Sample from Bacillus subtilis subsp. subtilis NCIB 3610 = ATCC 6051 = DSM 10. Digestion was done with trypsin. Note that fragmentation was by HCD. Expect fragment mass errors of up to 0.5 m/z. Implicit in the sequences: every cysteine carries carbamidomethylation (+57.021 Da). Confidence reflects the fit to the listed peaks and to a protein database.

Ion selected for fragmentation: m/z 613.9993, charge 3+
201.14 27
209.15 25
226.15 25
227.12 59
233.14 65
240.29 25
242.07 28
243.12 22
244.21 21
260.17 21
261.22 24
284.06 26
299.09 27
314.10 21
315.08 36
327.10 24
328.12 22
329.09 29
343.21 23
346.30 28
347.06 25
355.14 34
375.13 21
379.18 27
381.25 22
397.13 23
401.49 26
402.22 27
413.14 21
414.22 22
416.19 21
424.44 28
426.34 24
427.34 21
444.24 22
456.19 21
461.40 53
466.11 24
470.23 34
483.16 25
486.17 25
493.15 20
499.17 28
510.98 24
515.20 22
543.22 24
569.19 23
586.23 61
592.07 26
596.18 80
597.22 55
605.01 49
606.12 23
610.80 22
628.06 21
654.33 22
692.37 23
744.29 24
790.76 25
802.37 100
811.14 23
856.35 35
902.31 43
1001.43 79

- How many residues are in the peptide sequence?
  It contains 16 residues.

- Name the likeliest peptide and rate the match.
  KLAEIHCSVPLACTLK
Assignment confidence: confident

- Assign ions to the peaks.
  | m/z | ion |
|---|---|
| 260.17 | y2 +LK |
| 261.22 | y4²⁺ +CT |
| 592.07 | y5 +A |
| 802.37 | y7 +PL |
| 856.35 | y15²⁺ |
| 242.07 | b2 +KL |
| 692.37 | b6 |
| 470.23 | b8²⁺ +CS |
| 790.76 | b14²⁺ or y14-H2O²⁺ |

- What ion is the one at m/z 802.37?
  The ion y7 gives the peak at m/z 802.37; it corresponds to the last 7 residues (PLACTLK), charge 1+.

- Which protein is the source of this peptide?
  5'-3' exonuclease (ypcP, P54161), residues 245 to 260.

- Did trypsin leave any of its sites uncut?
  The chain stayed uncut after K1, which makes 1.

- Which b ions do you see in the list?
  b2, b6 and b8.